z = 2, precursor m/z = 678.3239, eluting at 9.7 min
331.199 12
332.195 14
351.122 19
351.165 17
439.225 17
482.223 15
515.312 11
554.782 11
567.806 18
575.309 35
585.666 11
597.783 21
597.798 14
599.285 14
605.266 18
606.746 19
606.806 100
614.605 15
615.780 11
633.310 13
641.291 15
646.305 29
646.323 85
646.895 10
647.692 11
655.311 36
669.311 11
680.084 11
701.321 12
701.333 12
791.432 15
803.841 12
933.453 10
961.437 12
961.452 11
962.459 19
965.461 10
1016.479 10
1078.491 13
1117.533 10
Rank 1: no peptide assigned

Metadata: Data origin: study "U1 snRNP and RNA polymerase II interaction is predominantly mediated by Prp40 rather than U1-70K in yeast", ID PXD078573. Sample origin: Saccharomyces cerevisiae. The study asks how yeast U1 snRNP binds RNA polymerase II, testing U1-70K mutants and Prp40. For mass spectrometry, purified yeast pol II was mixed with the Prp40 FF4-6 fragment and crosslinked. Crosslinked peptides were enriched by size-exclusion chromatography and fractions were analysed to map interaction sites. Experimental condition: material: purified pol II–Prp40 FF4-6 complex; extract: size-exclusion enriched crosslinked peptides. The protein sample was treated with trypsin for digestion. Data were collected on timsTOF SCP.